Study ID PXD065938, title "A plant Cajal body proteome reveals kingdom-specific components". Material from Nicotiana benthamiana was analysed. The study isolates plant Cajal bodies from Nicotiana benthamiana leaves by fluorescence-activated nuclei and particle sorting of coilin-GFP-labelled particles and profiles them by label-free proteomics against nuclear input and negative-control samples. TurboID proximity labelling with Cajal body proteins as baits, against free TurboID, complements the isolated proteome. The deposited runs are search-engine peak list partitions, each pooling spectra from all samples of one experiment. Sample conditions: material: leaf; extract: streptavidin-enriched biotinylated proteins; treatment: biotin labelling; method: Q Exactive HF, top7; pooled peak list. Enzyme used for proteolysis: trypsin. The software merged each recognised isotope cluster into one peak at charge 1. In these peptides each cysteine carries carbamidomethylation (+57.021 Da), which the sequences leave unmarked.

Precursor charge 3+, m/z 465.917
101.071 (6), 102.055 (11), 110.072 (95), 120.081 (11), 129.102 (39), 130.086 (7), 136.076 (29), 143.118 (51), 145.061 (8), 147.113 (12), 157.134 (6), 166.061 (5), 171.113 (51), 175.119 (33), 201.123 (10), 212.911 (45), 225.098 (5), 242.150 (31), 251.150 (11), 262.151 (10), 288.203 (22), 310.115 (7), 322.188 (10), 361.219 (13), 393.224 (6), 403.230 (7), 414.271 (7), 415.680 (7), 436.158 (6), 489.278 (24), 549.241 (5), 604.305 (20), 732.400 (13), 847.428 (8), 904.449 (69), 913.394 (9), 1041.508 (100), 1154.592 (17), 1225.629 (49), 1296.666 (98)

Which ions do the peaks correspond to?
175.119 [y1], 262.151 [y2], 361.219 [y3], 489.278 [y4], 604.305 [y5], 732.400 [y6], 847.428 [y7], 904.449 [y8], 1041.508 [y9], 1154.592 [y10], 1225.629 [y11], 1296.666 [y12], 171.113 [b2], 242.150 [b3], 143.118 [a2], 251.150 [int LH], 310.115 [int HGD], 322.188 [int ALH], 393.224 [int AALH], 101.071 [Q immonium], 110.072 [H immonium]

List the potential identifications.
* VAALHGDKDQVSR	near certain, 99%

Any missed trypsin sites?
1 in total, after K8.